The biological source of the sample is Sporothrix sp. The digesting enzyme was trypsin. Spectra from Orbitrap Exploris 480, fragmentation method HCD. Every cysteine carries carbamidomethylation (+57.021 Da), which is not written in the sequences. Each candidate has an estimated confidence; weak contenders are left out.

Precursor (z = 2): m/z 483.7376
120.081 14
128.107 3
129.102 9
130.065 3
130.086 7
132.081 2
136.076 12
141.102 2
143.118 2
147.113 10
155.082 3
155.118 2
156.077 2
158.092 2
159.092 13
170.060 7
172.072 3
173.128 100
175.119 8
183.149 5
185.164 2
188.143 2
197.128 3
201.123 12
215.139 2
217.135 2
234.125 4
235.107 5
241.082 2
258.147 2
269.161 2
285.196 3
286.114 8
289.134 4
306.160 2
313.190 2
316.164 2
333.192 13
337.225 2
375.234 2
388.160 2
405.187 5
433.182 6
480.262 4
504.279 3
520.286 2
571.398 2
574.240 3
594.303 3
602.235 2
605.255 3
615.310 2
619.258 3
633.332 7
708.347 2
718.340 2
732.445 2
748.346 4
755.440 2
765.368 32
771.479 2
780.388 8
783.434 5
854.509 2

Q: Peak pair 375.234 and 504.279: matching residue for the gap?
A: Spacing 129.045 -> glutamate (E), residue mass 129.043.

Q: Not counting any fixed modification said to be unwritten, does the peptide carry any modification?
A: No, none to report.

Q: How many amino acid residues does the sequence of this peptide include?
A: Residues: 7.

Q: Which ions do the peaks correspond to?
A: 175.119: y1 | 375.234: y3 | 504.279: y4 | 780.388: y6 | 158.092: y1-NH3 | 615.310: y5-H2O | 306.160: a2 | 120.081: imm F | 159.092: imm W

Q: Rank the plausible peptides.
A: WFEESLR
Confidence: 0.99

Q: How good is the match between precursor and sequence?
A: We calculate m/z 483.7376, so the error is 0.0 ppm.